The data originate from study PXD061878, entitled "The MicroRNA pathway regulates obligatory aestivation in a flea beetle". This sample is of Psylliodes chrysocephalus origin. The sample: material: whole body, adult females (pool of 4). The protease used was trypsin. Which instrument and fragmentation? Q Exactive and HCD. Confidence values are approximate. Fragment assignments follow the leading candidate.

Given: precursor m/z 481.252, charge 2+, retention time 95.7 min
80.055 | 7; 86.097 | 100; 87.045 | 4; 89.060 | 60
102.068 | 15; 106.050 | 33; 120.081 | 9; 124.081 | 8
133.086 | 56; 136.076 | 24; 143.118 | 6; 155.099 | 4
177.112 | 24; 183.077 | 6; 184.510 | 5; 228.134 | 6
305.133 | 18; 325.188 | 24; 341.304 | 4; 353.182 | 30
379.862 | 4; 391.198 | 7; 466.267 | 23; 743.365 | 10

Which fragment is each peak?
106.05 y(1), 183.08 b(2), 353.18 b(4), 466.27 b(5), 743.37 b(7), 325.19 a(4), 228.13 int. LN, 391.20 int. LNY, 86.10 imm L/I, 136.08 imm Y

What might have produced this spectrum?
(pyro)-QAGLLNYLS (prob. 98%)

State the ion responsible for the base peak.
At m/z 86.097 the ion is imm L/I, which denotes the immonium ion of leucine or isoleucine.

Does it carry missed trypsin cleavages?
No missed sites.